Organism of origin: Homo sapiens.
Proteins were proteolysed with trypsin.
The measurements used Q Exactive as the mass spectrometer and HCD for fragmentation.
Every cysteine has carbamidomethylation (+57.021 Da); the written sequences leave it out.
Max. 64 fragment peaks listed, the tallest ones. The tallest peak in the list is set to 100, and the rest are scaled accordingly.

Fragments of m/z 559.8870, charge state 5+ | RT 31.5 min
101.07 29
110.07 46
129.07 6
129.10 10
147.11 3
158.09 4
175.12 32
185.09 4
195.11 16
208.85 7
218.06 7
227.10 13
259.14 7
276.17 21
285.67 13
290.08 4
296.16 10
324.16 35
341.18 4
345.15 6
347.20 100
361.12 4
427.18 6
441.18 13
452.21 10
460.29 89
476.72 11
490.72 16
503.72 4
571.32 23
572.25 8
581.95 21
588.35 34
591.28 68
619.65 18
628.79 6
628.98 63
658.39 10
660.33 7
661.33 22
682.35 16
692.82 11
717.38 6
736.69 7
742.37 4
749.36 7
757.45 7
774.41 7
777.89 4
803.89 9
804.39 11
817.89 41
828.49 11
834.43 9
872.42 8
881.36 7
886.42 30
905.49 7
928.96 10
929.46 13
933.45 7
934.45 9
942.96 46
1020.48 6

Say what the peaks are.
{"y1": 175.12, "y2": 276.17, "y3": 347.20, "y4": 460.29, "y5": 588.35, "y6": 717.38, "b2": 218.06, "b8": 881.36, "b8^2": 441.18, "b9^2": 490.72, "b10^2": 572.25, "b11^2": 628.79, "b12^2": 692.82, "b13^2": 749.36, "b14^2": 817.89, "b15^2": 886.42, "b15^3": 591.28, "b16^2": 942.96, "b16^3": 628.98, "b17^3": 661.33, "b19^3": 736.69, "y1-17": 158.09, "y2-17": 259.14, "y5-17": 571.32, "y5-18^2": 285.67, "b16-17^2": 934.45, "int. PP": 195.11, "int. PE": 227.10, "int. PPE": 324.16, "int. PPEQ": 452.21, "imm Q": 101.07, "imm H": 110.07}

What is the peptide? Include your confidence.
GCGPEKDHVYLQLHHLPPEQLATR
ID confidence: almost certain, 99%